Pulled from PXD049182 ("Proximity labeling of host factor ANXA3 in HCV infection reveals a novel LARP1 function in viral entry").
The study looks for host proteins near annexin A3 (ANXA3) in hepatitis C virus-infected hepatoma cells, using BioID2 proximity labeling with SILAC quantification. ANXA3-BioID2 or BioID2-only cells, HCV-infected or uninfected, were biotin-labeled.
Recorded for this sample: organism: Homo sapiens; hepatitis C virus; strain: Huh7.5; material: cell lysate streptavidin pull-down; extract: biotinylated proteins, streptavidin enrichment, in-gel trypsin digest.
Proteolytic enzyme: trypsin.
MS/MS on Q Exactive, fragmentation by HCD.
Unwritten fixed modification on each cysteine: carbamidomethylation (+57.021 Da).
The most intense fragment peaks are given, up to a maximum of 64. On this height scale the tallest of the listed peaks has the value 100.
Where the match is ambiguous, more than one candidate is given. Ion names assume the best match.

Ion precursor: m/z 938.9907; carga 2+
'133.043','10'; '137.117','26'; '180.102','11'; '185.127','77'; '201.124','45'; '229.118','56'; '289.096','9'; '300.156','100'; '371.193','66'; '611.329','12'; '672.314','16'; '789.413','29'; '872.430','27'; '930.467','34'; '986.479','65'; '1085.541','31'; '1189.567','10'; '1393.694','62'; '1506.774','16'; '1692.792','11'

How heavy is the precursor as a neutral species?
It comes to 1875.967 Da, via (m/z − 1.00728) × 2.

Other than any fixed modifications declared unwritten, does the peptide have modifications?
Yes, the following: a heavy SILAC label on K8 and a heavy SILAC label on R18.

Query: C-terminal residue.
That is arginine (R).

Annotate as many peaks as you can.
185.13 y1 +R[Label:13C(6)15N(4)]; 672.31 y6; 872.43 y8 +SL; 986.48 y9 +N; 1085.54 y10 +V; 611.33 y11^2 +K[Label:13C(6)15N(2)]; 1393.69 y13 +GD; 1506.77 y14 +L; 789.41 y15^2 +A; 229.12 b2 +DL; 300.16 b3 +A; 371.19 b4 +A; 201.12 a2; 930.47 p-17^2

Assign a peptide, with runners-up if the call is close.
- DLAALGDK[Label:13C(6)15N(2)]VNSLGETAER[Label:13C(6)15N(4)], almost certain

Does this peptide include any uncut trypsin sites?
Count: 0.

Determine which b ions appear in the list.
b2, b3 and b4.